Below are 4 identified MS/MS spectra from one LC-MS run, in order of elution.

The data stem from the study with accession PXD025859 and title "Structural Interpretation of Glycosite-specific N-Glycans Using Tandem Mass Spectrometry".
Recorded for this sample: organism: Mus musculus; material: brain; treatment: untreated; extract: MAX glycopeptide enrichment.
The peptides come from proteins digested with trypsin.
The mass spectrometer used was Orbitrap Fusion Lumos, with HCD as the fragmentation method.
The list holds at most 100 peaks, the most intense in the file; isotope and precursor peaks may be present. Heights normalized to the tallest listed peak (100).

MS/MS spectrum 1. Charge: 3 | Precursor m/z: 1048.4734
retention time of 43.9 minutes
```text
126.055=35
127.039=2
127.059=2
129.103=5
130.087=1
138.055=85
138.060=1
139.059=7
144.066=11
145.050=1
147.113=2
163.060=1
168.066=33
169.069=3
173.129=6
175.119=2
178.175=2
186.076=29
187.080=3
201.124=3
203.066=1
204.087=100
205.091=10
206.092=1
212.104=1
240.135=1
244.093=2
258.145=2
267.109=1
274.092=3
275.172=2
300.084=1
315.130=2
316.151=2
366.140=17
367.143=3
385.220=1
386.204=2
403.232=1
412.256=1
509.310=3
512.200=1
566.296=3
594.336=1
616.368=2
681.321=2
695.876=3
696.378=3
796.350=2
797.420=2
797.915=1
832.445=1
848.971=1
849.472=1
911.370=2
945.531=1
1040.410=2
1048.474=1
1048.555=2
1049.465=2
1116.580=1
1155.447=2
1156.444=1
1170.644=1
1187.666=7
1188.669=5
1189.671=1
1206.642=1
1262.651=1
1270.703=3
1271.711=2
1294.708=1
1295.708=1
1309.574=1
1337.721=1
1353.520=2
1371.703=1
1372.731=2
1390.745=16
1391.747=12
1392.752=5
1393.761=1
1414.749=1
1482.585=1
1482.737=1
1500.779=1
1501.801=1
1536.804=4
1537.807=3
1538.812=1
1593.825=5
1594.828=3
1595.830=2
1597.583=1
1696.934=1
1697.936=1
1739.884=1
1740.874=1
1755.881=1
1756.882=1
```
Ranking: {"KNITDLVEGAK carrying about 1956 Da of N-glycan of unsettled composition": 0.90}
Observed mass: 3142.398 Da
Assigned peaks: {"147.11": "y1", "275.17": "y3", "616.37": "y6", "832.45": "y8", "945.53": "y9", "129.10": "y1-18", "130.09": "y1-17", "201.12": "y2-17", "258.15": "y3-17", "386.20": "y4-18", "138.06": "oxonium HexNAc fragment", "144.07": "oxonium HexNAc fragment", "168.07": "oxonium HexNAc-2H2O", "186.08": "oxonium HexNAc-H2O", "204.09": "oxonium HexNAc", "366.14": "oxonium HexHexNAc", "594.34": "Y0^2", "695.88": "Y1^2", "797.42": "Y2^2", "1187.67": "Y0", "1390.75": "Y1", "1536.80": "Y1+Fuc", "1593.83": "Y2", "1739.88": "Y2+Fuc", "1755.88": "Y3", "1048.47": "prec^3", "139.06": "oxonium HexNAc fragment 13C", "169.07": "oxonium HexNAc-2H2O 13C", "187.08": "oxonium HexNAc-H2O 13C", "205.09": "oxonium HexNAc 13C", "206.09": "oxonium HexNAc 13C2", "367.14": "oxonium HexHexNAc 13C", "696.38": "Y1^2 13C", "797.92": "Y2^2 13C", "1188.67": "Y0 13C", "1189.67": "Y0 13C2", "1391.75": "Y1 13C", "1392.75": "Y1 13C2", "1393.76": "Y1 13C3", "1537.81": "Y1+Fuc 13C", "1538.81": "Y1+Fuc 13C2", "1594.83": "Y2 13C", "1595.83": "Y2 13C2", "1740.87": "Y2+Fuc 13C", "1756.88": "Y3 13C"}

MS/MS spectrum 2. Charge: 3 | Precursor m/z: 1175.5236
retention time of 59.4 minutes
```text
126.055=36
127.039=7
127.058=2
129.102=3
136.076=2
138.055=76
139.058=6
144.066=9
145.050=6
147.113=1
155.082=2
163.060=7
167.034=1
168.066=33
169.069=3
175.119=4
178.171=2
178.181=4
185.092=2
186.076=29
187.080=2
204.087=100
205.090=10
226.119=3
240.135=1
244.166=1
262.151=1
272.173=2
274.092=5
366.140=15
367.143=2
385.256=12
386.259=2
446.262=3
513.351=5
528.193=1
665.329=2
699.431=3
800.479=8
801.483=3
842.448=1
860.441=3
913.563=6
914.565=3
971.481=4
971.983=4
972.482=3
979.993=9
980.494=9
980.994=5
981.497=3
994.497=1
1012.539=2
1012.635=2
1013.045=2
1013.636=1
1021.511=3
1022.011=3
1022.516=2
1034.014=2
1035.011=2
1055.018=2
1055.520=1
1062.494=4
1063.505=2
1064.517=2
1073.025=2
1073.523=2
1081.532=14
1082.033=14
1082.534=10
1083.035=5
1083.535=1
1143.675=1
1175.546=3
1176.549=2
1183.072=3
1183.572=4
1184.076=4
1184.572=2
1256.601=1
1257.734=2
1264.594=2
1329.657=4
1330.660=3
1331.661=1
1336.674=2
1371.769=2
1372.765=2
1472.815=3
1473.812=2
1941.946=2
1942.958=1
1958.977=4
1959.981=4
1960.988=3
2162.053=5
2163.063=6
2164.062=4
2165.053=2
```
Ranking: {"GEGNETNNMVITWKPLR, glycosylated (about 1566 Da of glycan, composition uncertain)": 0.90}
Observed mass: 3523.549 Da
Assigned peaks: {"175.12": "y1", "385.26": "y3", "513.35": "y4", "699.43": "y5", "800.48": "y6", "913.56": "y7", "1012.64": "y8", "1143.68": "y9", "1371.77": "y11", "1472.82": "y12", "138.06": "oxonium HexNAc fragment", "144.07": "oxonium HexNAc fragment", "168.07": "oxonium HexNAc-2H2O", "186.08": "oxonium HexNAc-H2O", "204.09": "oxonium HexNAc", "366.14": "oxonium HexHexNAc", "528.19": "oxonium Hex2HexNAc", "979.99": "Y0^2", "1081.53": "Y1^2", "1183.07": "Y2^2", "1958.98": "Y0", "2162.05": "Y1", "139.06": "oxonium HexNAc fragment 13C", "169.07": "oxonium HexNAc-2H2O 13C", "187.08": "oxonium HexNAc-H2O 13C", "205.09": "oxonium HexNAc 13C", "367.14": "oxonium HexHexNAc 13C", "386.26": "y3 13C", "801.48": "y6 13C", "914.57": "y7 13C", "980.49": "Y0^2 13C", "980.99": "Y0^2 13C2", "981.50": "Y0^2 13C3", "1013.64": "y8 13C", "1082.03": "Y1^2 13C", "1082.53": "Y1^2 13C2", "1083.04": "Y1^2 13C3", "1183.57": "Y2^2 13C", "1184.08": "Y2^2 13C2", "1184.57": "Y2^2 13C3", "1372.77": "y11 13C", "1473.81": "y12 13C", "1959.98": "Y0 13C", "1960.99": "Y0 13C2", "2163.06": "Y1 13C", "2164.06": "Y1 13C2", "2165.05": "Y1 13C3"}

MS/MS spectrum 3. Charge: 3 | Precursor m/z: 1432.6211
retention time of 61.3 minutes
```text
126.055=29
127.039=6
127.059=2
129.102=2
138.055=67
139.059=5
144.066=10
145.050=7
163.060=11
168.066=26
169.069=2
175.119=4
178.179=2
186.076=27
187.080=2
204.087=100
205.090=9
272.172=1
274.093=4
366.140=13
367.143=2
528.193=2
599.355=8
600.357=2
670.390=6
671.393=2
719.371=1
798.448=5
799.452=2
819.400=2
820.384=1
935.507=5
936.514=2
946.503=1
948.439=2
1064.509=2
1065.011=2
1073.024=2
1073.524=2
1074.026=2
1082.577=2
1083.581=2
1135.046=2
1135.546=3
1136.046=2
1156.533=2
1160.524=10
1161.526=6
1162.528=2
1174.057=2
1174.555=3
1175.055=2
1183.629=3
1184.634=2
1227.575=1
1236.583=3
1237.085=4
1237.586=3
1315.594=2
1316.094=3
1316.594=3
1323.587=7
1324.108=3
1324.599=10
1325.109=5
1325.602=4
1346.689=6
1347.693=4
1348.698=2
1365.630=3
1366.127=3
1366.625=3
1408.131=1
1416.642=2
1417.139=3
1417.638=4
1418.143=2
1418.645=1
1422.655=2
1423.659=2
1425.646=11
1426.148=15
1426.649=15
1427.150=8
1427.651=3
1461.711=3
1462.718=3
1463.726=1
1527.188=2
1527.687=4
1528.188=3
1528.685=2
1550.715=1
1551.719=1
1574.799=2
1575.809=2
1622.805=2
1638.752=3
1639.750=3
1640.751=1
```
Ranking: {"ANDSDQGANAEIDYTFHQAPEVVR, glycosylated (about 1648 Da of glycan, composition uncertain), taking the precursor as the M+1 isotope peak": 0.90}
Observed mass: 4294.841 Da
Assigned peaks: {"175.12": "y1", "599.36": "y5", "670.39": "y6", "798.45": "y7", "935.51": "y8", "1082.58": "y9", "1183.63": "y10", "1346.69": "y11", "1461.71": "y12", "1574.80": "y13", "1073.02": "y19^2", "1174.06": "y21^2", "1064.51": "y19-17^2", "138.06": "oxonium HexNAc fragment", "144.07": "oxonium HexNAc fragment", "168.07": "oxonium HexNAc-2H2O", "186.08": "oxonium HexNAc-H2O", "204.09": "oxonium HexNAc", "366.14": "oxonium HexHexNAc", "528.19": "oxonium Hex2HexNAc", "1324.11": "Y0^2", "1425.65": "Y1^2", "1527.19": "Y2^2", "139.06": "oxonium HexNAc fragment 13C", "169.07": "oxonium HexNAc-2H2O 13C", "187.08": "oxonium HexNAc-H2O 13C", "205.09": "oxonium HexNAc 13C", "367.14": "oxonium HexHexNAc 13C", "600.36": "y5 13C", "671.39": "y6 13C", "799.45": "y7 13C", "936.51": "y8 13C", "1065.01": "y19-17^2 13C", "1073.52": "y19^2 13C", "1074.03": "y19^2 13C2", "1083.58": "y9 13C", "1174.56": "y21^2 13C", "1175.06": "y21^2 13C2", "1184.63": "y10 13C", "1347.69": "y11 13C", "1348.70": "y11 13C2", "1426.15": "Y1^2 13C", "1426.65": "Y1^2 13C2", "1427.15": "Y1^2 13C3", "1462.72": "y12 13C", "1463.73": "y12 13C2", "1527.69": "Y2^2 13C", "1528.19": "Y2^2 13C2", "1528.69": "Y2^2 13C3", "1575.81": "y13 13C"}

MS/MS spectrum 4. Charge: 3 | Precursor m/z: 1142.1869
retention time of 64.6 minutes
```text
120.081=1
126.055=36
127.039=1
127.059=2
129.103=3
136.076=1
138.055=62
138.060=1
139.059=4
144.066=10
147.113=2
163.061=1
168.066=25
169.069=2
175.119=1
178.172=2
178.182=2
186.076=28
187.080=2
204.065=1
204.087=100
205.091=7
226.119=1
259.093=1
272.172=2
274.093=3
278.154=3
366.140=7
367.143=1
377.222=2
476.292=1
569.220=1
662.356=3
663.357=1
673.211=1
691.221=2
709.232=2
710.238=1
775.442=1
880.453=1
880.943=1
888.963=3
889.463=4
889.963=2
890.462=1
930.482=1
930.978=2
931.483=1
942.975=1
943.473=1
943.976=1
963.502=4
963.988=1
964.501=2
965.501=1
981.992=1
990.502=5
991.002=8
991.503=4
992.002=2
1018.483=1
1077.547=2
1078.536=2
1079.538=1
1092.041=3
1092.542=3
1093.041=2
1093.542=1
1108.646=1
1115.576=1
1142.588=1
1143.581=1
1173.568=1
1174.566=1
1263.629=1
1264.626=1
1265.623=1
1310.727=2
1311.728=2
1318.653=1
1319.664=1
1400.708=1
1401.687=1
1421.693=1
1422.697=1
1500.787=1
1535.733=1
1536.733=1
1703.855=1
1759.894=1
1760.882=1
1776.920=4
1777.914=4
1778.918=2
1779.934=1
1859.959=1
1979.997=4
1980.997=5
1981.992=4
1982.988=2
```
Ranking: {"KINGTWNGMIGEVVMK plus an N-glycan near 1648 Da; its composition is open": 0.90}
Observed mass: 3423.539 Da
Assigned peaks: {"147.11": "y1", "278.15": "y2", "377.22": "y3", "476.29": "y4", "662.36": "y6", "775.44": "y7", "963.50": "y9", "1077.55": "y10", "1263.63": "y11", "1421.69": "y13", "1535.73": "y14", "129.10": "y1-18", "138.06": "oxonium HexNAc fragment", "144.07": "oxonium HexNAc fragment", "168.07": "oxonium HexNAc-2H2O", "186.08": "oxonium HexNAc-H2O", "204.09": "oxonium HexNAc", "366.14": "oxonium HexHexNAc", "888.96": "Y0^2", "990.50": "Y1^2", "1092.04": "Y2^2", "1776.92": "Y0", "1980.00": "Y1", "139.06": "oxonium HexNAc fragment 13C", "169.07": "oxonium HexNAc-2H2O 13C", "187.08": "oxonium HexNAc-H2O 13C", "205.09": "oxonium HexNAc 13C", "367.14": "oxonium HexHexNAc 13C", "663.36": "y6 13C", "889.46": "Y0^2 13C", "889.96": "Y0^2 13C2", "890.46": "Y0^2 13C3", "964.50": "y9 13C", "965.50": "y9 13C2", "991.00": "Y1^2 13C", "991.50": "Y1^2 13C2", "992.00": "Y1^2 13C3", "1092.54": "Y2^2 13C", "1093.04": "Y2^2 13C2", "1093.54": "Y2^2 13C3", "1264.63": "y11 13C", "1265.62": "y11 13C2", "1422.70": "y13 13C", "1536.73": "y14 13C", "1777.91": "Y0 13C", "1778.92": "Y0 13C2", "1779.93": "Y0 13C3", "1981.00": "Y1 13C", "1981.99": "Y1 13C2", "1982.99": "Y1 13C3"}